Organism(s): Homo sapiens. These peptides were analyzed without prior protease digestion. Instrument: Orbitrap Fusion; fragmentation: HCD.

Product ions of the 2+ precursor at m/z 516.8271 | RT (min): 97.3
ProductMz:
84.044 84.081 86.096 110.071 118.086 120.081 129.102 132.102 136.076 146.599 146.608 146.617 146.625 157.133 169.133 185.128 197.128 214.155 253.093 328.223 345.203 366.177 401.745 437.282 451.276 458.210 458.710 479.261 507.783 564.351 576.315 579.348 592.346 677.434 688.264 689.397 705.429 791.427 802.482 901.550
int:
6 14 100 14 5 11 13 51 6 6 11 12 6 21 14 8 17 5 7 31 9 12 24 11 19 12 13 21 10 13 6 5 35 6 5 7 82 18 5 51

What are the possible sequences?
  LLDHLLPVI, probability 99%

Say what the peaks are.
86.10  Imm-L/I
110.07  Imm-H
132.10  y1+
169.13  int. PV-CO
197.13  int. PV
253.09  int. DH
328.22  y3+
366.18  int. LDH
401.75  b7++
451.28  b8++
479.26  b4+
564.35  a5+
592.35  b5+
677.43  a6+
705.43  b6+
802.48  b7+
901.55  b8+